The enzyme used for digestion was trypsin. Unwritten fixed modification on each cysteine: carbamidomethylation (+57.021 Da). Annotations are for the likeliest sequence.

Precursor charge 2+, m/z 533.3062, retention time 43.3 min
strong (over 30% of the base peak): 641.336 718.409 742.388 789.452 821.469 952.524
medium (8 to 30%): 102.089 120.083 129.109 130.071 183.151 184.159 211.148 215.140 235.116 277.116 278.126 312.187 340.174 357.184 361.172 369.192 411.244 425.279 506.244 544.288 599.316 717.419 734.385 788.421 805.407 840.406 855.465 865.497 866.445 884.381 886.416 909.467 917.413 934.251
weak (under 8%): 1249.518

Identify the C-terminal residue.
Lysine, symbol K.

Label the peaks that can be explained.
544.288	y4+
641.336	y5+ +P
742.388	y6+ +T
855.465	y7+ +L
952.524	y8+ +P
211.148	b2+ +LP
425.279	b4+ +LT
183.151	a2+

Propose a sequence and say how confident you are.
LPLTPPNWK, secure

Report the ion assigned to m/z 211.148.
Peak at m/z 211.148, assigned b2+: the first 2 residues (LP), charge 1+.

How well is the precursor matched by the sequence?
With a calculated m/z of 533.3082, the error comes to -3.8 ppm.

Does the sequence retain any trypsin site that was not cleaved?
No missed cleavages.

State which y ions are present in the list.
y4, y5, y6, y7 and y8.